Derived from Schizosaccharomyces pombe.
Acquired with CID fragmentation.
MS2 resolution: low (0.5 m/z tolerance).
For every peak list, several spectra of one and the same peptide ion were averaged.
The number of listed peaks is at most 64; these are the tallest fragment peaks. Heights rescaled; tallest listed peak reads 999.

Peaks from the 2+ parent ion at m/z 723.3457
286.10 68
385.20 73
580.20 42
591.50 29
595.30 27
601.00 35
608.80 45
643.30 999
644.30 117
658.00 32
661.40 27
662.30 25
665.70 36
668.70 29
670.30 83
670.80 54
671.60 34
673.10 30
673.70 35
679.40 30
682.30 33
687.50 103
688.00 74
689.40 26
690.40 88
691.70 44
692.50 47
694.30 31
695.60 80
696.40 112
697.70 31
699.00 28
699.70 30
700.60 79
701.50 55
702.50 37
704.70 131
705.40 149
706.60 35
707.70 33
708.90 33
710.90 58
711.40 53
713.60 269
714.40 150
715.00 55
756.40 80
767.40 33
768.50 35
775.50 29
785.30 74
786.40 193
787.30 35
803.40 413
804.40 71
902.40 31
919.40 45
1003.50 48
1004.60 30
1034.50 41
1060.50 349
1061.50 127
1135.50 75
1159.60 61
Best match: NPVTDYLPPNC[Carbamidomethyl]R
Confidence in the match: 0.90
Lower-ranked matches: none
Mods: carbamidomethylation on C11
Explained intensity: 41%
From protein: Ribosomal RNA small subunit methyltransferase mra1 (mra1, Q10107)
Organism: Schizosaccharomyces pombe
Order taken from the database: N1-V3, P8-R12
Fragment assignments:
y5 643.30
y6 756.40
y7 919.40
y8 1034.50
y9 1135.50
b6 690.40
b7 803.40
y7-NH3 902.40
b7-H2O 785.30
b7-NH3 786.40
y5 isotope 644.30
b7-NH3 isotope 787.30
b7 isotope 804.40